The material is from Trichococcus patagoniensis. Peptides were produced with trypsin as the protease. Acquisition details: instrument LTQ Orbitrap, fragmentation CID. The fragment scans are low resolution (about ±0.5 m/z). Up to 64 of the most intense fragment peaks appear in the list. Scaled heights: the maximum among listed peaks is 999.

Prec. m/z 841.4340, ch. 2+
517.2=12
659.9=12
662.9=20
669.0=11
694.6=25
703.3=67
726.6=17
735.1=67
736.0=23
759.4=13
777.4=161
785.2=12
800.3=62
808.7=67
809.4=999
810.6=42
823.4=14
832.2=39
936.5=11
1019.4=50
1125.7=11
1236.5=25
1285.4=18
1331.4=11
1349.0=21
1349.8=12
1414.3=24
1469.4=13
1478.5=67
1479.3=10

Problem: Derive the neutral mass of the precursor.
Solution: The neutral mass is 1680.853 Da, from (m/z − 1.00728) × 2.

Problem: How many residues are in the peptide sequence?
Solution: Its length is 15 residues.

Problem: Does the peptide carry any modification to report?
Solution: Yes. Modification(s): oxidation on M4 and oxidation on M7.

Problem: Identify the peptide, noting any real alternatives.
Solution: LVSM(ox)TDM(ox)LNKALEGK
P(correct): 99%

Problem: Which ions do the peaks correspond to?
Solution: y5 at 517.2 | y13 2+ at 735.1 | b11 at 1236.5 | b13 at 1478.5

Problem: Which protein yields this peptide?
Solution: Fructose-bisphosphate aldolase (C8U37_11733, A0A2T5IF45), residues 4 to 18.

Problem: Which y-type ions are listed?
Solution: y5 and y13.

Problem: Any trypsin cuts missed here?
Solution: The missed-cleavage count is 1, with no cut after K10.

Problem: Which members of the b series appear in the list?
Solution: b11 and b13.